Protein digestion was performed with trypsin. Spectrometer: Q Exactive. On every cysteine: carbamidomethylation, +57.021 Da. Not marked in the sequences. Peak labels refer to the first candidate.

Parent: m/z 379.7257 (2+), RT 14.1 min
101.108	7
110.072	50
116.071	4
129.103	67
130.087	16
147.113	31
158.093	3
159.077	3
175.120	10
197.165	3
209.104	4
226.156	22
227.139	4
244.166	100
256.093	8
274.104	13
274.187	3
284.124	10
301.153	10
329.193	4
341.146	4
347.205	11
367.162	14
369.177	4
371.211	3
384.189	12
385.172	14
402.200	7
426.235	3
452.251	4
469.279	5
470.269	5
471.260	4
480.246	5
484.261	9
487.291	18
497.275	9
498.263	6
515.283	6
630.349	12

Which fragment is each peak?
147.113 = y1 +K | 244.166 = y2 +P | 630.349 = y6 | 301.153 = b3 +KGD | 402.200 = b4 +T | 515.283 = b5 +I | 129.103 = y1-H2O | 130.087 = y1-NH3 | 226.156 = y2-H2O | 227.139 = y2-NH3 | 284.124 = b3-NH3 | 384.189 = b4-H2O | 385.172 = b4-NH3 | 497.275 = b5-H2O | 498.263 = b5-NH3 | 101.108 = a1 | 487.291 = a5 | 371.211 = parent-NH3(2+) | 256.093 = internal GDT-H2O | 274.104 = internal GDT

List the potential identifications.
KGDTIPK
ID confidence: 0.99

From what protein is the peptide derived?
Cupin domain-containing protein (TPHV1_30074, A0A0B7GU35, Treponema phagedenis), residues 29 to 35 (shared; other genes: 1).